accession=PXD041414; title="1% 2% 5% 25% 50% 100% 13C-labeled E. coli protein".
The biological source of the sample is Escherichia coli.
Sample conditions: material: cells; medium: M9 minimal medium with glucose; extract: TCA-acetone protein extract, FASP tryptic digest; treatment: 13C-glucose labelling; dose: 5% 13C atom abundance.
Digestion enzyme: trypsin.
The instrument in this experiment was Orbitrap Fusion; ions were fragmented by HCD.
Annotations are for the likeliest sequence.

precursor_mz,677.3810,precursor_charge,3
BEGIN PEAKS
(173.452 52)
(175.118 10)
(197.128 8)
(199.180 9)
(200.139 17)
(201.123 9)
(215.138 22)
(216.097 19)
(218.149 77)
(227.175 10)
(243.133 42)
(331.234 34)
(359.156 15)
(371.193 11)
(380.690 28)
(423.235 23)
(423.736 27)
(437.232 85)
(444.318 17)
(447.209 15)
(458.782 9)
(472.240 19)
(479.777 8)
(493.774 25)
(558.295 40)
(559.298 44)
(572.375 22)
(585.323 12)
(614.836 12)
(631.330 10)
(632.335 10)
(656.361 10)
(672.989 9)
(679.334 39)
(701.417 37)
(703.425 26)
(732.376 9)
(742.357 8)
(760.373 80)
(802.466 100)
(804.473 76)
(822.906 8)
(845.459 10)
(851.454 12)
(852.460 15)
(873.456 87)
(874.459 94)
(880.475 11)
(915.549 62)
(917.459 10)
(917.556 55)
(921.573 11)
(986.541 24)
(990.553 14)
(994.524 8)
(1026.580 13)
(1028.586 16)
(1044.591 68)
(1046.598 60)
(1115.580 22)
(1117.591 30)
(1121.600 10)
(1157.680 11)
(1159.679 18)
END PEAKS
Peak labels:
m/z 218.149: y2
m/z 331.234: y3
m/z 444.318: y4
m/z 572.375: y5
m/z 701.417: y6
m/z 802.466: y7
m/z 915.549: y8
m/z 1044.591: y9
m/z 1157.680: y10
m/z 447.209: b4
m/z 631.330: b6
m/z 760.373: b7
m/z 380.690: b7++
m/z 873.456: b8
m/z 437.232: b8++
m/z 986.541: b9
m/z 493.774: b9++
m/z 1115.580: b10
m/z 558.295: b10++
m/z 614.836: b11++
m/z 200.139: y2-H2O
m/z 201.123: y2-NH3
m/z 1026.580: y9-H2O
m/z 742.357: b7-H2O
m/z 656.361: b12-H2O++
m/z 732.376: a7
m/z 845.459: a8
m/z 197.128: internal LT-H2O
m/z 199.180: internal II-CO
m/z 215.138: internal LT
m/z 227.175: internal II
m/z 243.133: internal EI
m/z 359.156: internal TEQ
m/z 371.193: internal EQL
m/z 472.240: internal LTEQ
m/z 874.459: b8 iso1
Possible identities:
* ATHHIAEIIELTEQLIAK - 0.99
Elemental formula: C91H152N24O28
Calculated monoisotopic mass: 2029.1208 Da
Error: +0.2 ppm
Species: Escherichia coli
Measured neutral mass: 2029.121 Da
Residues whose order the peaks leave open: A1-H4, I5-A6, A17-K18